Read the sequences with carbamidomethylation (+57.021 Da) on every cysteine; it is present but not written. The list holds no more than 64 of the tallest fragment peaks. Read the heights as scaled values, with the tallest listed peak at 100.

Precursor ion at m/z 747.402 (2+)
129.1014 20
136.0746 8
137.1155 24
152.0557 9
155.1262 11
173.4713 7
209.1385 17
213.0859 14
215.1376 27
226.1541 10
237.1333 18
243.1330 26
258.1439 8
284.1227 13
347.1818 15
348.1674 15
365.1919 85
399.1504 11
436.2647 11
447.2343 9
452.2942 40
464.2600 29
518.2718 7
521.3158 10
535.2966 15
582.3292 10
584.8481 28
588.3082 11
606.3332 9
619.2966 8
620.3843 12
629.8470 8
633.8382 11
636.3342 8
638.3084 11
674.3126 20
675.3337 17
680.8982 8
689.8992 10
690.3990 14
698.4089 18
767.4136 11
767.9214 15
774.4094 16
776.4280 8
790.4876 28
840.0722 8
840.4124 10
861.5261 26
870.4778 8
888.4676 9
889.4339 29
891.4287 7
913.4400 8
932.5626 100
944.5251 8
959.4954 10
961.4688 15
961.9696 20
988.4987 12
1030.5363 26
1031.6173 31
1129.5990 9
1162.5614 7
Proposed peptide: LNHVAAGLVS(+79.97)PSLK(+8.01) 0.99
Calculated monoisotopic mass: 1492.7894 Da; Explained intensity: 60%; Bond coverage: 9 of 13; From protein: Serine/arginine-rich splicing factor 11 (SRSF11, Q05519); Location: 198-211; Measured neutral mass: 1492.789 Da; Order not fixed by the main ion series: L1-N2, G7-L8, P11-L13
Annotation: 137.1155 (y1-H2O); 155.1262 (y1); 209.1385 (HV-CO internal); 237.1333 (HV internal); 347.1818 (b3-H2O); 348.1674 (b3-NH3); 365.1919 (b3); 436.2647 (a4); 447.2343 (b4-NH3); 452.2942 (y4); 464.2600 (b4); 518.2718 (b5-NH3); 521.3158 (y5-H3PO4); 535.2966 (b5); 584.8481 (y12-H3PO4²⁺); 606.3332 (b6); 619.2966 (y5); 620.3843 (y6-H3PO4); 633.8382 (y12²⁺); 698.4089 (p-H3PO4²⁺); 776.4280 (b8); 790.4876 (y8-H3PO4); 861.5261 (y9-H3PO4); 888.4676 (y8); 932.5626 (y10-H3PO4); 944.5251 (b10-H3PO4); 959.4954 (y9); 1030.5363 (y10); 1031.6173 (y11-H3PO4); 1129.5990 (y11)

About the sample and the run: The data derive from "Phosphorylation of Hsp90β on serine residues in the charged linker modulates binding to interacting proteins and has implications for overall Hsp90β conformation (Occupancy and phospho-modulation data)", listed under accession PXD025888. The sample under study is from Homo sapiens. Mass spectrometer: Orbitrap Fusion.